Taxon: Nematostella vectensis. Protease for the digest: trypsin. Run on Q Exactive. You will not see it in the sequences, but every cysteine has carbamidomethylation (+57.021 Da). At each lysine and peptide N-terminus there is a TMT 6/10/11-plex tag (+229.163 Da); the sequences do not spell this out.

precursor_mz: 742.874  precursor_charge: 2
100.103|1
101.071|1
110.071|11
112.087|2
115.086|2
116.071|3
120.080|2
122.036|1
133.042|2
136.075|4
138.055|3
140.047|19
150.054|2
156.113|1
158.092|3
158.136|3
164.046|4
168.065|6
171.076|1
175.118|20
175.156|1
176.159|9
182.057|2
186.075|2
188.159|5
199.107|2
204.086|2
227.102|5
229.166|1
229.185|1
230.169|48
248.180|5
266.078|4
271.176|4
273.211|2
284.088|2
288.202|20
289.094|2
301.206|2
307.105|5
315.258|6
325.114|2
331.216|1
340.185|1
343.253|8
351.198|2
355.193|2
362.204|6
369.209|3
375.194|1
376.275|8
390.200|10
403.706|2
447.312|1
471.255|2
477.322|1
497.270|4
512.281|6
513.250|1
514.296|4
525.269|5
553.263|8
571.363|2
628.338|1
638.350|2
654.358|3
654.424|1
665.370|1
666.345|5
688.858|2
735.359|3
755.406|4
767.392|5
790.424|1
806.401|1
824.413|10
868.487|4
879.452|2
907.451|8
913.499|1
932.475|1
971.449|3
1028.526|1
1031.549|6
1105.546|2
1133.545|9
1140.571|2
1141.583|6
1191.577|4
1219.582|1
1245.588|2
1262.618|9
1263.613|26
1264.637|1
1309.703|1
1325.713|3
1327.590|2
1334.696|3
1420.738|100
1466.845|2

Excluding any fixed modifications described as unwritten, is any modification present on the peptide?
Yes. To be listed: oxidation on M6.

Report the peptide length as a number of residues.
10 residues.

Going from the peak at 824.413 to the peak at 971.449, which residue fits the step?
A residue mass of 147.035, that of methionine (M) with oxidation, matches the observed gap of 147.036.

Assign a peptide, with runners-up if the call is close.
#1 CYLTGM[+15.9949]PELR - 0.99

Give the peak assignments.
230.169 cleaved tag, 288.202 y2, 175.118 y1, 390.200 b1, 824.413 b5, 1133.545 b8-CH4SO, 907.451 b6-CH4SO, 553.263 b2, 362.204 a1, 1031.549 y9-CH4SO, 525.269 a2, 767.392 b4, 666.345 b3, 755.406 y7-CH4SO, 136.075 imm. Y, 868.487 y8-CH4SO, 497.270 y4-NH3, 271.176 y2-NH3, 514.296 y4, 654.358 y6-CH4SO, 971.449 b6, 158.092 y1-NH3, 112.087 imm. R-NH3, 133.042 imm. C(cam), 638.350 a3, 340.185 int PEL, 932.475 y8, 806.401 b5-H2O

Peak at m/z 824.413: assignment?
The signal at m/z 824.413 corresponds to b5, namely the first 5 residues (CYLTG), charge 1+.

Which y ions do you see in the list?
y1, y2, y4 and y8.

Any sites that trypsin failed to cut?
The peptide contains none.